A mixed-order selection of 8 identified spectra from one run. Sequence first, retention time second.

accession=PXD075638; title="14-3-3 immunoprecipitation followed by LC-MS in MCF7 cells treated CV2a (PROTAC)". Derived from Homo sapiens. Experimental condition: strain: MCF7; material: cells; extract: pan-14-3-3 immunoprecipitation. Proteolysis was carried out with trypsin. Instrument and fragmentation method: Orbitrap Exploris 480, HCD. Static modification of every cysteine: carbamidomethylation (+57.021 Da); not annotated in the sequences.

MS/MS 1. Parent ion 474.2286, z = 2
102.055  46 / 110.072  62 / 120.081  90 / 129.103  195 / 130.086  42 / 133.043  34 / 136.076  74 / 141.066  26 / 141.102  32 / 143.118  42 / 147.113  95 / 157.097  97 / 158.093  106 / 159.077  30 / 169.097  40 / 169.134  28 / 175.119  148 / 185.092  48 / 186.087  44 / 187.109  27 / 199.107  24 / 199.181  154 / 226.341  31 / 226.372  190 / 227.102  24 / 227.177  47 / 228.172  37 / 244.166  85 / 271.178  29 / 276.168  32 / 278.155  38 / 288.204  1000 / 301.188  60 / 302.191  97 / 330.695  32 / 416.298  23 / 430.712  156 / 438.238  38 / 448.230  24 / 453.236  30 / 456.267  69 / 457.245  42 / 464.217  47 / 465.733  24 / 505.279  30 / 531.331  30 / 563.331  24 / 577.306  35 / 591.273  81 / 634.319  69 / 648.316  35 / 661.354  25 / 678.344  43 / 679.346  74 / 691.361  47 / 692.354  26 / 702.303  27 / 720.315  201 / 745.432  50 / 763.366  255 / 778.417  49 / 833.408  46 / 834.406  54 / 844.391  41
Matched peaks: 147.113 is y1, 244.166 is y2, 505.279 is y4, 634.319 is y5, 763.366 is y6, 430.712 is y7++, 185.092 is b2, 129.103 is y1-H2O, 130.086 is y1-NH3, 157.097 is a2, 102.055 is immonium E, 120.081 is immonium F
Interpretation: SPEEFNPK (prob. 0.99)
RT: 17.9 min

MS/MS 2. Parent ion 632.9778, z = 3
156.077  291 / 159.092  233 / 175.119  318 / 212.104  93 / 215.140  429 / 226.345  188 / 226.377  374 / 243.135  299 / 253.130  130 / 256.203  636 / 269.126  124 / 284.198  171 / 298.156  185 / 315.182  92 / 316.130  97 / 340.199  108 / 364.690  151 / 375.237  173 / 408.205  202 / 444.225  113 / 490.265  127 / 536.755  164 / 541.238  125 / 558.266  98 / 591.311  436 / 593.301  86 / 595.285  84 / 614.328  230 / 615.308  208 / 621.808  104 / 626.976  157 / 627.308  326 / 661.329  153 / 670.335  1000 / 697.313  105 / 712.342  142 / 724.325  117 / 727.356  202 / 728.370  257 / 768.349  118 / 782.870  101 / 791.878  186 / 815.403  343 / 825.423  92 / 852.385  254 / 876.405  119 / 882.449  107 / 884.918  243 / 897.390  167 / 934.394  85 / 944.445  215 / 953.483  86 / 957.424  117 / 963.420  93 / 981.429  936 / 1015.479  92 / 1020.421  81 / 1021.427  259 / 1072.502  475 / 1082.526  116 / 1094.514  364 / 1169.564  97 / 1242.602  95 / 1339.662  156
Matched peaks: 175.119 is y1, 375.237 is y3, 490.265 is y4, 591.311 is y5, 728.370 is y6, 364.690 is y6++, 815.403 is y7, 408.205 is y7++, 944.445 is y8, 1015.479 is y9, 1072.502 is y10, 536.755 is y10++, 593.301 is y11++, 1242.602 is y12, 621.808 is y12++, 1339.662 is y13, 670.335 is y13++, 727.356 is y14++, 791.878 is y15++, 884.918 is y16++, 315.182 is b2, 444.225 is b3, 558.266 is b4, 712.342 is b6, 825.423 is b7, 882.449 is b8, 953.483 is b9, 1082.526 is b10, 1169.564 is b11, 661.329 is y13-H2O++, 782.870 is y15-H2O++, 876.405 is y16-NH3++, 298.156 is b2-NH3, 541.238 is b4-NH3, 626.976 is precursor-H2O+++, 627.308 is precursor-NH3+++, 212.104 is internal NP, 269.126 is internal NPG, 316.130 is internal WE, 159.092 is immonium W
Interpretation: KWENPGLGAESHTDSLR (prob. 0.99)
RT: 27.5 min

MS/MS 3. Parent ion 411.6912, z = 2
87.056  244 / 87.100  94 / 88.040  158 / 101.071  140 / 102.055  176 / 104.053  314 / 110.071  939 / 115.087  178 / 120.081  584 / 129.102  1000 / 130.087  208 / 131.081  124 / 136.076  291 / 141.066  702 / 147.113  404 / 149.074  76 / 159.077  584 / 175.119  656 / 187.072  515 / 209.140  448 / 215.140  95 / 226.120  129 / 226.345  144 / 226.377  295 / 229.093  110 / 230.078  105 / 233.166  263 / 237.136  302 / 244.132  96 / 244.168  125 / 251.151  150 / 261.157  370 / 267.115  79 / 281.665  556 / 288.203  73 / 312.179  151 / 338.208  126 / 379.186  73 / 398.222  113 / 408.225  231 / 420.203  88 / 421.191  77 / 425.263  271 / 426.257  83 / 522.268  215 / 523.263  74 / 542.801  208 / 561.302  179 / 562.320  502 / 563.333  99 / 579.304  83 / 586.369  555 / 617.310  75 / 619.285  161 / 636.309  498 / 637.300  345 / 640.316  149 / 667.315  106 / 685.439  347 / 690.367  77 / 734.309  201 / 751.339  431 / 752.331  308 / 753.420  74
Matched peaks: 147.113 is y1, 261.157 is y2, 408.225 is y3, 522.268 is y4, 636.309 is y5, 751.339 is y6, 187.072 is b2, 129.102 is y1-H2O, 130.087 is y1-NH3, 244.132 is y2-NH3, 619.285 is y5-NH3, 734.309 is y6-NH3, 159.077 is a2, 87.056 is immonium N, 88.040 is immonium D, 120.081 is immonium F
Interpretation: ADNNFNK (prob. 0.99)
RT: 13.6 min

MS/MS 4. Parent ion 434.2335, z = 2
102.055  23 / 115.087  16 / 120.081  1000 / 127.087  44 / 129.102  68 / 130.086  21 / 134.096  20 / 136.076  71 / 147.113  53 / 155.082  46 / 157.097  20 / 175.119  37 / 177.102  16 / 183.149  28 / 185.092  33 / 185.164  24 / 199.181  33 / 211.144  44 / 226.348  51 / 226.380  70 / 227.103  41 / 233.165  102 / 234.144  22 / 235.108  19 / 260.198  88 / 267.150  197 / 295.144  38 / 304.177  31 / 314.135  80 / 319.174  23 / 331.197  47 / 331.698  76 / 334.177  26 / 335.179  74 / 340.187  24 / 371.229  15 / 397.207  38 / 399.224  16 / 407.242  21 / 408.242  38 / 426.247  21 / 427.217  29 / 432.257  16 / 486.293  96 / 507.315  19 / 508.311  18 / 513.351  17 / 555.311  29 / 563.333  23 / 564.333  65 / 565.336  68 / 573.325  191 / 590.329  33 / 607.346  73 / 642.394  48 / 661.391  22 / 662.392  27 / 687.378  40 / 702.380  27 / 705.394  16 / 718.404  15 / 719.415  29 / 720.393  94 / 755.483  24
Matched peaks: 147.113 is y1, 260.198 is y2, 486.293 is y4, 573.325 is y5, 720.393 is y6, 295.144 is b2, 129.102 is y1-H2O, 130.086 is y1-NH3, 371.229 is y3-H2O, 555.311 is y5-H2O, 702.380 is y6-H2O, 267.150 is a2, 157.097 is internal SP-CO, 185.092 is internal SP, 227.103 is internal PE, 235.108 is internal FS, 314.135 is internal SPE, 340.187 is internal PEL, 427.217 is internal SPEL, 102.055 is immonium E, 120.081 is immonium F
Interpretation: FFSPELK (prob. 0.99)
RT: 41.5 min

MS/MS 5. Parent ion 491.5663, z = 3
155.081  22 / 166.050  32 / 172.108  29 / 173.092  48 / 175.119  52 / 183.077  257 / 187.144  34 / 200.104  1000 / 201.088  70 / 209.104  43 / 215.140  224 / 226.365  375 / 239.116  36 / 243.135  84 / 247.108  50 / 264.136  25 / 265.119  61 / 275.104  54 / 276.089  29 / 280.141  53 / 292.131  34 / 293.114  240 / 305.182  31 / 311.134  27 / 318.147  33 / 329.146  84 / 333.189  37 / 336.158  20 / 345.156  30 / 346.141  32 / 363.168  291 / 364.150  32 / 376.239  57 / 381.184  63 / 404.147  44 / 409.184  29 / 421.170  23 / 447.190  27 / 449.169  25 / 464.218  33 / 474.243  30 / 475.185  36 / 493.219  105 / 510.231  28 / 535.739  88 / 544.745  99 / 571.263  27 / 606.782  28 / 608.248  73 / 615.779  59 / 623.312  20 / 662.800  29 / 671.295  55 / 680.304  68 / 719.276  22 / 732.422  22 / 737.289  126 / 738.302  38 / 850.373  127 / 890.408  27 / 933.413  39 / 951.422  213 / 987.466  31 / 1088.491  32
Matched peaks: 175.119 is y1, 333.189 is y3, 493.219 is y4, 608.248 is y5, 737.289 is y6, 850.373 is y7, 951.422 is y8, 1088.491 is y9, 544.745 is y9++, 615.779 is y11++, 680.304 is y12++, 243.135 is b2, 623.312 is b6, 719.276 is y6-H2O, 933.413 is y8-H2O, 535.739 is y9-H2O++, 571.263 is y10-H2O++, 606.782 is y11-H2O++, 671.295 is y12-H2O++, 215.140 is a2, 280.141 is internal AAH, 409.184 is internal EAAH
Interpretation: LEAAHTLEDCASR (prob. 0.99)
RT: 22.0 min

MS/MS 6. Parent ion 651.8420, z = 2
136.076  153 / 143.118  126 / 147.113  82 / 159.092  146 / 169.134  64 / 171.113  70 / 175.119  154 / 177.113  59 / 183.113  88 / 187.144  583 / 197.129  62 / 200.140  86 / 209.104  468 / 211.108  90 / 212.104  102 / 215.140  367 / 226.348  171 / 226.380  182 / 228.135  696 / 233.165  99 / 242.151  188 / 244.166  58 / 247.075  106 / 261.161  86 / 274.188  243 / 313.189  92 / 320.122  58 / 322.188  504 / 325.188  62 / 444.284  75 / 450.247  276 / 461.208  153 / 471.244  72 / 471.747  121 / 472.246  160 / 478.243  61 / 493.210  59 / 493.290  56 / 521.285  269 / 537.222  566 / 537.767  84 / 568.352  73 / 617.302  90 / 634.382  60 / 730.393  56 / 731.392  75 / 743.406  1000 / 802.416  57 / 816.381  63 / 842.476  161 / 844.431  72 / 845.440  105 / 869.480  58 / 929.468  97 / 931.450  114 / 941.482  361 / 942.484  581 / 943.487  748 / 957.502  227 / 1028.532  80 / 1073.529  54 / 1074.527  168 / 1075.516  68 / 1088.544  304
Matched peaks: 175.119 is y1, 274.188 is y2, 743.406 is y7, 842.476 is y8, 957.502 is y9, 1088.544 is y10, 215.140 is b2, 461.208 is b4, 197.129 is b2-H2O, 187.144 is a2
Interpretation: TLMDVPTVGDVR (prob. 0.99)
RT: 54.3 min

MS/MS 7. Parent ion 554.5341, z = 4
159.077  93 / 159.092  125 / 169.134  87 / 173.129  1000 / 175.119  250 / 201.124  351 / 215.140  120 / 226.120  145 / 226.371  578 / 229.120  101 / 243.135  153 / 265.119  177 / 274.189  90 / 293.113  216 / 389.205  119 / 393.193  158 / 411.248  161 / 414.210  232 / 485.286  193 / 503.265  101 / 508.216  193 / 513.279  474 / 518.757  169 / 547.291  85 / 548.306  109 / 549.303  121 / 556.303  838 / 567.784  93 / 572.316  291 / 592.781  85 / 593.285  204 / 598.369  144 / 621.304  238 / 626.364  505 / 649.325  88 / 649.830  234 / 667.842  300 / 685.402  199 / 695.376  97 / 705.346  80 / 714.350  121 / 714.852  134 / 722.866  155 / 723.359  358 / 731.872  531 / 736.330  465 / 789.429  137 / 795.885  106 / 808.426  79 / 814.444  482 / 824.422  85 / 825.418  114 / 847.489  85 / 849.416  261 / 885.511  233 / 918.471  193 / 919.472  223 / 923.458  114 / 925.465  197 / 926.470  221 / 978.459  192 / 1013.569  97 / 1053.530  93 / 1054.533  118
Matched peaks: 175.119 is y1, 274.189 is y2, 411.248 is y3, 548.306 is y4, 695.376 is y5, 824.422 is y6, 925.465 is y7, 1053.530 is y8, 592.781 is y9++, 649.325 is y10++, 414.210 is b3, 513.279 is b4, 626.364 is b5, 789.429 is b6, 918.471 is b7, 518.757 is y8-NH3++, 598.369 is a5, 919.472 is b7 isotope, 926.470 is y7 isotope, 1054.533 is y8 isotope
Interpretation: RQEVIYELMQTEFHHVR (prob. 0.99)
Apparently also in the isolation window: RTVQSLEIDLDSMR, charge 3, m/z 554.95; its peaks: 393.193 is y3, 485.286 is b4, 508.216 is y4, 572.316 is b5, 621.304 is y5, 685.402 is b6, 736.330 is y6, 814.444 is b7, 849.416 is y7, 978.459 is y8
RT: 51.5 min

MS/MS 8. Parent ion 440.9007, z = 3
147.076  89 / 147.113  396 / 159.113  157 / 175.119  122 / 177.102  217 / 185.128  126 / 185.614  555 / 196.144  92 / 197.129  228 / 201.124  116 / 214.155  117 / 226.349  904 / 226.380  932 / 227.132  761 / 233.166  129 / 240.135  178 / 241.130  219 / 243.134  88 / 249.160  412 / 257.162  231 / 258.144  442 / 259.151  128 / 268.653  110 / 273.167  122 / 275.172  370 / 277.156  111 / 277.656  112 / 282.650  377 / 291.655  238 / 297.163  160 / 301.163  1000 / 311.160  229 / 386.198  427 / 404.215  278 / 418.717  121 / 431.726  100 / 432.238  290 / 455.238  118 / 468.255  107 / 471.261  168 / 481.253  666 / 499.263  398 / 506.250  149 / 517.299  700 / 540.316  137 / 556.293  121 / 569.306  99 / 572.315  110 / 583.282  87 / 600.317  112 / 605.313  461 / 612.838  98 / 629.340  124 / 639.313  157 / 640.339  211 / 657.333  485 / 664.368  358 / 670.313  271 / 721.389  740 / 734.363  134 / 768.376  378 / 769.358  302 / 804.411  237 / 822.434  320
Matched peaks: 147.113 is y1, 275.172 is y2, 404.215 is y3, 517.299 is y4, 259.151 is y4++, 664.368 is y5, 721.389 is y6, 822.434 is y7, 301.163 is b3, 499.263 is b5, 600.317 is b6, 657.333 is b7, 257.162 is y2-H2O, 258.144 is y2-NH3, 481.253 is b5-H2O, 241.130 is b5-H2O++, 583.282 is b6-NH3, 291.655 is b6-H2O++, 273.167 is a3, 572.315 is a6, 629.340 is a7, 243.134 is internal IE
Interpretation: RGSPTTGFIEQK (prob. 0.99)
RT: 18.8 min